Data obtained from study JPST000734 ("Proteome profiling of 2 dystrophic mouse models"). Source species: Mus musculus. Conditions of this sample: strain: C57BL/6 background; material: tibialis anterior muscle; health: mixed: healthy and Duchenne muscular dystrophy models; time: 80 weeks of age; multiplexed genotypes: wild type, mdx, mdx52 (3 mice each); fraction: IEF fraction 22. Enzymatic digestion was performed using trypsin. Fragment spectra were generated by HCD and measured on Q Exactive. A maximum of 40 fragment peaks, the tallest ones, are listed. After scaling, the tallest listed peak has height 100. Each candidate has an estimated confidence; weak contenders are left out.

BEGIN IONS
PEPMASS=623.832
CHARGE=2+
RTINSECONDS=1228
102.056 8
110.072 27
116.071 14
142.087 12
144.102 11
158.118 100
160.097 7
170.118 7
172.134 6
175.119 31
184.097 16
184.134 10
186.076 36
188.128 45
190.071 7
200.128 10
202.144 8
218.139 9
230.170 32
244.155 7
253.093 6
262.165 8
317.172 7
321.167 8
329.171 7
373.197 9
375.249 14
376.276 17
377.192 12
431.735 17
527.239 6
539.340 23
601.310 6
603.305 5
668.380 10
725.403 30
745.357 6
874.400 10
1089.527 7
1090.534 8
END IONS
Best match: [+229.1629]-QEEEEVVR
P(correct): 0.90
Chemical formula: C49[13C]4H88N13[15N]O20; Calculated monoisotopic mass: 1245.6404 Da; Explained intensity: 14%; Bonds covered: 3 of 7; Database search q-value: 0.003; Organism: Mus musculus; Neutral mass: 1245.649 Da; Order not fixed by the main ion series: Q1-E4
Interpreted peaks: 230.170 tag ion | 175.119 y1 | 874.400 b5 | 102.056 Imm-E | 745.357 b4